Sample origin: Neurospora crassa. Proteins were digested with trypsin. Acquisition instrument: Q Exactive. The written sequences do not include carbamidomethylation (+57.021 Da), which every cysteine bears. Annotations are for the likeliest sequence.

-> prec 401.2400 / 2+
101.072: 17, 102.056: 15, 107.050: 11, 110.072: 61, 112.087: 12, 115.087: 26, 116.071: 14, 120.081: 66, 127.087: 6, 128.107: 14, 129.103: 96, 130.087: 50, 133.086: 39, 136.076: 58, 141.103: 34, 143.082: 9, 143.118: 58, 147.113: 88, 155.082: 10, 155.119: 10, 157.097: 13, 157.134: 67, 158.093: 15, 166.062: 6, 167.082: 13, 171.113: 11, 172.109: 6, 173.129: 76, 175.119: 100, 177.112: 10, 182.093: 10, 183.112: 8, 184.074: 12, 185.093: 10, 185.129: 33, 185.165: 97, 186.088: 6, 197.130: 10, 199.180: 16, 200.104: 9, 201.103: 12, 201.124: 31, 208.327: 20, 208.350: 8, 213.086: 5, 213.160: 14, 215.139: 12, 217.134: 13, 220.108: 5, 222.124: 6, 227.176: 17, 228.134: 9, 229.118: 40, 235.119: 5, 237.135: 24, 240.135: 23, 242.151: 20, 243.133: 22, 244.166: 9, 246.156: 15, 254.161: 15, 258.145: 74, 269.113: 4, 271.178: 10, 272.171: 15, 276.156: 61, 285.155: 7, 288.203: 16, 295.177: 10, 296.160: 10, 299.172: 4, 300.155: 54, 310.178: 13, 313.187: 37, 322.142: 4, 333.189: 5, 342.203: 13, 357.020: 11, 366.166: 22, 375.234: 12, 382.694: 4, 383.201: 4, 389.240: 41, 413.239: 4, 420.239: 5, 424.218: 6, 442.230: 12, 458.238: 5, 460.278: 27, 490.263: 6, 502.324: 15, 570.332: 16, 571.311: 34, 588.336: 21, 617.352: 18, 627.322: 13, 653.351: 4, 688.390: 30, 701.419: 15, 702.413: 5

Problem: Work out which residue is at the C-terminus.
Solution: Lysine (K).

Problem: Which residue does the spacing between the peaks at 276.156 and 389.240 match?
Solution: The spacing of 113.084 matches leucine or isoleucine (L/I), whose residue mass is 113.084.

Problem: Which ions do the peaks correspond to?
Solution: 102.056 [immonium E], 129.103 [y1-H2O], 130.087 [y1-NH3], 147.113 [y1], 157.134 [a2], 185.129 [b2], 258.145 [y2-H2O], 276.156 [y2], 300.155 [b3], 342.203 [int DLL], 389.240 [y3], 413.239 [b4], 502.324 [y4], 617.352 [y5], 688.390 [y6]

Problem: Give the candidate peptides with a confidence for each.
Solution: LADLLEK 99%

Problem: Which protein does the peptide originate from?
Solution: Aldehyde dehydrogenase (NCU03415, Q1K5E9), residues 90 to 96.

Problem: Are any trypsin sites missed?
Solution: Missed sites: 0.

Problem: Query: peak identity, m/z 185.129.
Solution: m/z: 185.129 | Ion: b2 | Description: the first 2 residues (LA), charge 1+